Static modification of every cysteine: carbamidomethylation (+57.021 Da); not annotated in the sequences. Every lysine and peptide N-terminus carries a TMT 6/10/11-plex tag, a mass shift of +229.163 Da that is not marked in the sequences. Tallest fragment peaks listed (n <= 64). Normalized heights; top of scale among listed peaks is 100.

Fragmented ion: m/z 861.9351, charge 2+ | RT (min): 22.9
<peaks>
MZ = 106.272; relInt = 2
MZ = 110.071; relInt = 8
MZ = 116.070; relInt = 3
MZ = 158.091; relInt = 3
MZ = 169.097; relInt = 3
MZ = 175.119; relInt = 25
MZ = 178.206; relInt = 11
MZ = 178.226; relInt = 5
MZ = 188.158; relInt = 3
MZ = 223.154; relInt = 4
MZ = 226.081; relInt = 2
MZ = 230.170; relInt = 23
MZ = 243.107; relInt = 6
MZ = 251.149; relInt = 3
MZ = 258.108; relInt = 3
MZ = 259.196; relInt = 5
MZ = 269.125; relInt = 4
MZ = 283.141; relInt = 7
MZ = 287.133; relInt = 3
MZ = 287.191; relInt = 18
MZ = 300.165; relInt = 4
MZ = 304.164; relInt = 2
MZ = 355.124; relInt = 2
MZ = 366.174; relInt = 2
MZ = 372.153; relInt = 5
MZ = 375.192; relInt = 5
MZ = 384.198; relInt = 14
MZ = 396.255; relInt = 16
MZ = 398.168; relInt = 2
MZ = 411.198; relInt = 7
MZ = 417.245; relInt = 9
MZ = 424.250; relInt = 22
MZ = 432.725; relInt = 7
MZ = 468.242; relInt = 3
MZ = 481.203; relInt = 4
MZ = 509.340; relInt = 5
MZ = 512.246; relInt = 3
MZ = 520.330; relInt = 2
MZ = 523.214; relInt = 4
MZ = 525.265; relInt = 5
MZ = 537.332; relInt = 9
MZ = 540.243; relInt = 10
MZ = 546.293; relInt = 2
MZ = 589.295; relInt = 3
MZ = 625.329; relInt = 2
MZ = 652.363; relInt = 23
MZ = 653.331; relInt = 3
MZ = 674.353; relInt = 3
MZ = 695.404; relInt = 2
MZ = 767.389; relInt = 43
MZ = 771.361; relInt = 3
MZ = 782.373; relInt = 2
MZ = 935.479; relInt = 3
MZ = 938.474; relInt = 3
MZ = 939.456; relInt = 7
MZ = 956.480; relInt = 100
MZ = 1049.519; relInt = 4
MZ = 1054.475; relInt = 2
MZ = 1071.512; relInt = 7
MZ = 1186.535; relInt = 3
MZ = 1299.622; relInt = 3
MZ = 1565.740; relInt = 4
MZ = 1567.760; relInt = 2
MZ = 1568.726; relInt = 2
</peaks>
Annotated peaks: {"y1": 175.119, "y2": 304.164, "y3": 417.245, "y4": 546.293, "y5": 674.353, "y8": 956.480, "y9": 1071.512, "y10": 1186.535, "y11": 1299.622, "b1": 287.191, "b2": 424.250, "b3": 537.332, "b4": 652.363, "b5": 767.389, "b6^2": 432.725, "b7": 935.479, "b7^2": 468.242, "b8": 1049.519, "b8^2": 525.265, "b9^2": 589.295, "y1-NH3": 158.091, "y2-NH3": 287.133, "y6-NH3": 771.361, "y8-H2O": 938.474, "y8-NH3": 939.456, "y9-NH3": 1054.475, "a1": 259.196, "a2": 396.255, "a3": 509.340, "internal-PA": 169.097, "internal-HL-CO": 223.154, "internal-NQ": 243.107, "internal-HL": 251.149, "internal-QE": 258.108, "internal-PAN": 283.141, "internal-NQE": 372.153, "internal-DPAN": 398.168, "internal-PANQ": 411.198, "internal-HLDD": 481.203, "internal-PANQE": 540.243, "internal-PANQEI": 653.331, "immonium H": 110.071, "intact tag": 230.170}
First choice: GHLDDPANQEIER
Confidence: firm, 99%
Formula: C69[13C]4H116N21[15N]O26
Monoisotopic mass: 1721.8536 Da
Error: +1.2 ppm
Intensity explained: 84%
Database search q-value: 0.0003
From protein: Aconitate hydratase, mitochondrial (Aco2, Q99KI0)
Location: 72-84
Taxon: Mus musculus
Peptide ends: one end was not made by the enzyme
Stretches of unproven order: none

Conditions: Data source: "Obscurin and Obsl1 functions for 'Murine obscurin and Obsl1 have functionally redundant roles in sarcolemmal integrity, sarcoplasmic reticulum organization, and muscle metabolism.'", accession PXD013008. Taxonomy: Mus musculus. Recorded for this sample: run type: fraction series; material: tibialis anterior muscle. Enzyme used for proteolysis: trypsin. Recorded with HCD fragmentation (instrument: LTQ Orbitrap Elite).